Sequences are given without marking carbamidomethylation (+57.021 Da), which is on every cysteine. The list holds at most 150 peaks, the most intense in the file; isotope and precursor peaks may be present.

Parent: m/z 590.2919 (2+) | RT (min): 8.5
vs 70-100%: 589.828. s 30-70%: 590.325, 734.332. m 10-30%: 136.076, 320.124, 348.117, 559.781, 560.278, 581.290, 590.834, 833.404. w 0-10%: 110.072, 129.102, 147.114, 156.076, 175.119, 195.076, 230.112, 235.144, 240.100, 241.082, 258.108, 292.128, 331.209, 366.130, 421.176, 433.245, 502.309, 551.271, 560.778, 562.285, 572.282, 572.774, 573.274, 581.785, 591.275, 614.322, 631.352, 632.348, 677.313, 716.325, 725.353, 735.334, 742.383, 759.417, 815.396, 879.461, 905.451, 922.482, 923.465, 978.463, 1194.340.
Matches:
1. QEYQEK[Carbamyl]GVR (confidence 0.90)
Modifications: carbamylation on K6 | Molecular formula: C49H78N16O18 | Monoisotopic mass: 1178.5680 Da | Precursor error: +1.1 ppm | Intensity explained: 22% | Bond coverage: 6 of 8 | From protein: Actin-related protein 2 (ACTR2, P61160) | Observed mass: 1178.569 Da | Order not fixed by the main ion series: Q1-E2, G7-V8
Fragment matches: 136.076 imm. Y, 175.119 y1, 230.112 a2, 240.100 b2-H2O, 241.082 b2-NH3, 258.108 b2, 331.209 y3, 421.176 b3, 502.309 y4, 581.290 p-H2O^2+, 614.322 y5-NH3, 631.352 y5, 742.383 y6-NH3, 759.417 y6, 905.451 y7-NH3, 922.482 y7

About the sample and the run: The sample was sourced from Homo sapiens. Sample conditions: material: colon biopsy tissue; clinical group: severe ulcerative colitis; treatment: none (no infliximab history). Protease for the digest: trypsin. Precursors were fragmented using HCD; instrument: Orbitrap Exploris 480.